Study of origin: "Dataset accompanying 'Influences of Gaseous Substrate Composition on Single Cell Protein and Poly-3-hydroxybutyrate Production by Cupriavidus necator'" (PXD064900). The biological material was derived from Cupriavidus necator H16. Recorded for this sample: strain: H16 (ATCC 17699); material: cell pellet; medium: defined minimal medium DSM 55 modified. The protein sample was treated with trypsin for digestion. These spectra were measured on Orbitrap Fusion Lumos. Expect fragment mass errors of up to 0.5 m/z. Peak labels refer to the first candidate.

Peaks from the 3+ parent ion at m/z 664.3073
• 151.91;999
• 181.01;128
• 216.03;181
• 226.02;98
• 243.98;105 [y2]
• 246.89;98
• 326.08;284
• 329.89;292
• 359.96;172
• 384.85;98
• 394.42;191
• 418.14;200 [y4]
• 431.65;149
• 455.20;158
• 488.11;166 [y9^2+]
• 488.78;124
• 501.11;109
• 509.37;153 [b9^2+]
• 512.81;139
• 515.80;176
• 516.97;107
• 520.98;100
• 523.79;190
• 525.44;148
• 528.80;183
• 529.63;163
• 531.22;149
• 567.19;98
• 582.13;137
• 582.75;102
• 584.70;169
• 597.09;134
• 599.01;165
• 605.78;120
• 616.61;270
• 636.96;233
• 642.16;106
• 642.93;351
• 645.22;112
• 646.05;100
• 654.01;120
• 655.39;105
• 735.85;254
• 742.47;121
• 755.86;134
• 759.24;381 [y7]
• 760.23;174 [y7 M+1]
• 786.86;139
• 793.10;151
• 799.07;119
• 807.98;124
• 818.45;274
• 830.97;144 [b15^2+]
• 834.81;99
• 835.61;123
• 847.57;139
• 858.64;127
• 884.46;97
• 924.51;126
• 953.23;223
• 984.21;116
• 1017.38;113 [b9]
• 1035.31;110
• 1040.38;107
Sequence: SGFGTKYEM[Oxidation]SKPEDSSPK, fairly high, 90%
PTMs: oxidation on M9 | Calculated monoisotopic mass: 1989.8990 Da | Precursor mass error: +0.6 ppm | Bonds covered: 5 of 17 | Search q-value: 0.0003 | From protein: Hypothetical membrane associated protein (H16_A2743, Q0K849) | Species: Cupriavidus necator | Observed mass: 1989.900 Da